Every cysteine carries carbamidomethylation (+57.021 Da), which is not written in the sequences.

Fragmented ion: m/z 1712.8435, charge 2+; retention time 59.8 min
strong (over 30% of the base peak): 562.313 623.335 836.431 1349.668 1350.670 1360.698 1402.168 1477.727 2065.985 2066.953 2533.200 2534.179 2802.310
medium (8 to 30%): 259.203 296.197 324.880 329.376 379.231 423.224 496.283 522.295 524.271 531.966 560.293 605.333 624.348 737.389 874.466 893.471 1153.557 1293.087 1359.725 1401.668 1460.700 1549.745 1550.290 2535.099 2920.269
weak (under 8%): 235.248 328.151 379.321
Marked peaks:
296.197 → internal PVV
328.151 → b3
423.224 → internal PEPV
522.295 → internal PEPVV
524.271 → b5
605.333 → b6-H2O
623.335 → b6
836.431 → y7
874.466 → b9-H2O
1153.557 → y10
1349.668 → y12
1350.670 → y12 isotope
1359.725 → b13
1401.668 → y26++
1460.700 → y13-NH3
1477.727 → y13
2065.985 → y19
2533.200 → y23
2802.310 → y26
Plausible peptides:
* TPEPVVPTAPELQPSTSTDQPVTSEPTYQATR 90%
Monoisotopic mass: 3423.6682 Da
Mass error: +1.2 ppm
Source protein: Mediator of DNA damage checkpoint protein 1 (MDC1, Q14676)
Protein positions: 1239-1270
Neutral mass: 3423.672 Da
Stretches of unproven order: T1-E3, P4-V5, P7-A9, P10-Q13, P14-D19, P21-V22, T23-E25, P26-R32

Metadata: Taxon: Homo sapiens. Experimental condition: strain: U2OS; treatment: hydroxyurea; time: 24 h; extract: His10-SUMO-2 conjugate purification (denaturing). Peptides were produced with trypsin as the protease. Frag. method: HCD.